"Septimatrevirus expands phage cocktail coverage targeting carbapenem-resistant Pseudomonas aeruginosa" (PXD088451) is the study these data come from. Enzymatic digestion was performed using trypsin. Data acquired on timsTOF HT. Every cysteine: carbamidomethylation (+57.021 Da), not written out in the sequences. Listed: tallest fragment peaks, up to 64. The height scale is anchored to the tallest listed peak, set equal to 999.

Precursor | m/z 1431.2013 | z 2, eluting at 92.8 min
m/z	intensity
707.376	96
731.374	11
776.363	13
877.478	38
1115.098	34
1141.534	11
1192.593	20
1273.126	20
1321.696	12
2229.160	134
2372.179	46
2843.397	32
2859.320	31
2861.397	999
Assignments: 2861.397 parent | 707.376 y7 | 2372.179 y23 | 877.478 y9 | 776.363 b8 | 1321.696 y13
Match: FAVGDGTQDTFNLSSPAYIGLPTSGAFK
Estimated confidence: 60%
Measured neutral mass: 2860.388 Da